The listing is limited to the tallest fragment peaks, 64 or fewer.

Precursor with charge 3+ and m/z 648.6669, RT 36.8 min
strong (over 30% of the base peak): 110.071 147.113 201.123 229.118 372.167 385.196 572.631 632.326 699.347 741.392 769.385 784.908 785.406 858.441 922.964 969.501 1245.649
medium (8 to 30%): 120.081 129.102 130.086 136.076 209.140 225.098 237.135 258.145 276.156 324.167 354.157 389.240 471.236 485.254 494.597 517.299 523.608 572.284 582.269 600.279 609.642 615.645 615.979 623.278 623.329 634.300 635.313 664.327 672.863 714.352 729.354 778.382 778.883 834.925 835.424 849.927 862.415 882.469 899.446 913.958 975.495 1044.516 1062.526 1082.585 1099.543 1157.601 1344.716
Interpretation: VEFSHVYLSLHDQLEK 99%
Elemental formula: C89H134N22O27 | Monoisotopic mass: 1942.9789 Da | Precursor error: -0.0 ppm | Explained intensity: 93% | Bonds covered: 15 of 15 | Observed mass: 1942.979 Da
Ions assigned:
  110.071 H immonium
  120.081 F immonium
  129.102 y1-H2O
  130.086 y1-NH3
  136.076 Y immonium
  147.113 y1
  201.123 a2
  209.140 internal HV-CO
  225.098 internal SH
  229.118 b2
  237.135 internal HV
  258.145 y2-H2O
  276.156 y2
  324.167 internal SHV
  354.157 internal FSH-H2O
  372.167 internal FSH
  385.196 y6(2+)
  389.240 y3
  471.236 internal FSHV
  485.254 y8(2+)
  517.299 y4
  523.608 y13(3+)
  572.284 a5
  572.631 y14(3+)
  582.269 b5-H2O
  600.279 b5
  615.645 y15(3+)
  615.979 y15(3+) iso1
  623.329 y10(2+)
  632.326 y5
  672.863 y11(2+)
  699.347 b6
  714.352 b12(2+)
  741.392 y12(2+)
  769.385 y6
  778.382 b13(2+)
  778.883 b13(2+) iso1
  784.908 y13(2+)
  785.406 y13(2+) iso1
  834.925 b14(2+)
  835.424 b14(2+) iso1
  849.927 y14-NH3(2+)
  858.441 y14(2+)
  862.415 b7
  882.469 y7
  899.446 b15(2+)
  913.958 y15-H2O(2+)
  922.964 y15(2+)
  969.501 y8
  975.495 b8
  1044.516 b9-H2O
  1062.526 b9
  1082.585 y9
  1157.601 b10-H2O
  1245.649 y10
  1344.716 y11

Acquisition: The sample analysed here came from Prevotella intermedia ATCC 25611 = DSM 20706. The sample: strain: ATCC 25611. The enzyme used for digestion was trypsin. Analysis was carried out on Orbitrap Fusion Lumos.